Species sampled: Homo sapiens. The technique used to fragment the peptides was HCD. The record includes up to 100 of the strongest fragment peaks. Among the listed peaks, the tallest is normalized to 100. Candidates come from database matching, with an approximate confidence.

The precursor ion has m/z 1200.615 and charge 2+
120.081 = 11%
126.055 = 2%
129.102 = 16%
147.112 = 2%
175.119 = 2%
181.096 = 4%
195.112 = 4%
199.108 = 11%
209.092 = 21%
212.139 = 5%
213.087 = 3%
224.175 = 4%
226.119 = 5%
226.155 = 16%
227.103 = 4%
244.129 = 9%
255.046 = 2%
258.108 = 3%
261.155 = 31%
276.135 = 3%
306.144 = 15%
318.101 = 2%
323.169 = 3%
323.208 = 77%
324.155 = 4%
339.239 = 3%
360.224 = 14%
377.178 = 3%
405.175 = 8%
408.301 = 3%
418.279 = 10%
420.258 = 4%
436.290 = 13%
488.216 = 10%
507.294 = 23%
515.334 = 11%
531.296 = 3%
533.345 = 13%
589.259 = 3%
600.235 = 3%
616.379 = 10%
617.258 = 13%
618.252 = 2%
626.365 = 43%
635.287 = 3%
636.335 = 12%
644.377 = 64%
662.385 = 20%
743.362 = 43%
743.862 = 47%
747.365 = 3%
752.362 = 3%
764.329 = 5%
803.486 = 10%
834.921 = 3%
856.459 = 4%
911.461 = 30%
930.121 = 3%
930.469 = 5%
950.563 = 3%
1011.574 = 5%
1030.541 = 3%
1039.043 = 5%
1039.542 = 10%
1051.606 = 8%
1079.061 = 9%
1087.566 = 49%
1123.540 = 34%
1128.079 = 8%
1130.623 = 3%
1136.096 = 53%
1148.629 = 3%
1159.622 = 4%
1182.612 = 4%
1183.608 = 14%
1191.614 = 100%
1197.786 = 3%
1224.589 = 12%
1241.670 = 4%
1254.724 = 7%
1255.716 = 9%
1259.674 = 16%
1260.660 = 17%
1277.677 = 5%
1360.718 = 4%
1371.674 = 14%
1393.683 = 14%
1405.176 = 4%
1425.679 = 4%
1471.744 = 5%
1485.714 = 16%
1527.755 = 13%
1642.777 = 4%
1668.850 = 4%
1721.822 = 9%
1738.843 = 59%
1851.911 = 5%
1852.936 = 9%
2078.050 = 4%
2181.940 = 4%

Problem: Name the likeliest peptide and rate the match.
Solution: EPPPKLPNGVFTPDFQEFVNK
Est. probability: 99%

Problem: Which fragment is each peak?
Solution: immonium F (120.081), y1-H2O (129.102), y1 (147.112), internal-PP (195.112), a2 (199.108), b2-H2O (209.092), internal-PD (213.087), internal-PK (226.155), b2 (227.103), y2-NH3 (244.129), internal-QE (258.108), y2 (261.155), internal-FQ (276.135), b3-H2O (306.144), internal-PPK (323.208), b3 (324.155), internal-PKL (339.239), y3 (360.224), internal-FQE (405.175), internal-PPPK (420.258), internal-PPKL (436.290), internal-PDFQ (488.216), y4 (507.294), b5-H2O (531.296), internal-PPPKL (533.345), internal-PDFQE (617.258), y5 (636.335), b6-H2O (644.377), b6 (662.385), y6-NH3 (747.365), internal-PDFQEF (764.329), b8-NH3 (856.459), y7 (911.461), y18²⁺ (1039.043), y18²⁺ M+1 (1039.542), y19-NH3²⁺ (1079.061), y19²⁺ (1087.566), y9 (1123.540), y20²⁺ (1136.096), b11-NH3 (1159.622), prec-H2O²⁺ (1191.614), y10 (1224.589), b12-H2O (1259.674), b12-NH3 (1260.660), b12 (1277.677), b14-H2O (1471.744), y13 (1527.755), y15-NH3 (1721.822), y15 (1738.843), y16 (1851.911)

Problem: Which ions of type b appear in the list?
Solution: b2, b3, b6 and b12.